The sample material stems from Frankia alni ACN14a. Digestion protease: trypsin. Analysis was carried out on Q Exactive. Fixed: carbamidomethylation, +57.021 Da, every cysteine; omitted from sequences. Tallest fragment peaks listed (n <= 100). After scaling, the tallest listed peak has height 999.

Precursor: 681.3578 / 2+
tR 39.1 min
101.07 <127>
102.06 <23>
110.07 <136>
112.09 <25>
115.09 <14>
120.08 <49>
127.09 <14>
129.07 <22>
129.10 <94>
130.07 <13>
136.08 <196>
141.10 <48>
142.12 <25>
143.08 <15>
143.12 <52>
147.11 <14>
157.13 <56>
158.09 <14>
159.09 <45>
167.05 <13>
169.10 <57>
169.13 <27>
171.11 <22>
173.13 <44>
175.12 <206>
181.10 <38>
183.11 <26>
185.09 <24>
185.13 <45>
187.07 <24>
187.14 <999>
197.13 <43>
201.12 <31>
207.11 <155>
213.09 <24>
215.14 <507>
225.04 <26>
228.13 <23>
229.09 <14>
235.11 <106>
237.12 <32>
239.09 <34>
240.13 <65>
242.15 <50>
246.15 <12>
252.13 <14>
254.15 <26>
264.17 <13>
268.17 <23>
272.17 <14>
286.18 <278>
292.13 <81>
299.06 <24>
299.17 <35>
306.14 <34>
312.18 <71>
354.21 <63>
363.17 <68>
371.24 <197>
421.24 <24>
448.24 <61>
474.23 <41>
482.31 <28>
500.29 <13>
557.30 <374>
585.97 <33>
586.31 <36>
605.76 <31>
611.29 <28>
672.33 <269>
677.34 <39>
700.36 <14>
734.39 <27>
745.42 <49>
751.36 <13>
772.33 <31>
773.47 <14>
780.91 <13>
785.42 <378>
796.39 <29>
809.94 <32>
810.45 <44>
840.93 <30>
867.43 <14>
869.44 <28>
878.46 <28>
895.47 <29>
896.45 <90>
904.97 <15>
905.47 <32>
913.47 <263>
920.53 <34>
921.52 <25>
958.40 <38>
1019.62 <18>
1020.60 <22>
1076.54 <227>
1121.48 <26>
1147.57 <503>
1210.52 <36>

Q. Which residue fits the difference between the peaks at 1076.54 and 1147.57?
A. Peak-to-peak difference 71.03; matches alanine (A), residue mass 71.04.

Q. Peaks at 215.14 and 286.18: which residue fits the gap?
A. The two peaks differ by 71.04; this matches alanine (A), residue mass 71.04.

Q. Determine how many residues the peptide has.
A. It has 12 residues.

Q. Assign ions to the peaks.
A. a2 (187.14) | b2 (215.14) | y10 (1147.57) | y7 (785.42) | y5 (557.30) | b3 (286.18) | y6 (672.33) | y8 (913.47) | y9 (1076.54) | y1 (175.12) | y3 (371.24) | immonium Y (136.08) | internal AY-28 (207.11) | immonium Q (101.07) | internal AY (235.11) | y8-17 (896.45) | internal YQ (292.13) | internal AYQ (363.17) | y3-17 (354.21) | y8-18^2 (448.24) | internal IA-28 (157.13) | internal QL (242.15) | internal IA (185.13) | b2-18 (197.13) | y8-18 (895.47) | immonium R-17 (112.09) | internal GE (187.07) | immonium E (102.06) | b3-18 (268.17) | y1-17 (158.09) | y4 (500.29)

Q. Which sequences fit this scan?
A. TIAYQLDGEPVR [99%]
Probably mixed in: GNGLVFYKPLPR, 2+, precursor 680.89. Ions: b3 (229.09) | y4 (482.31) | y6 (773.47) | y7 (920.53)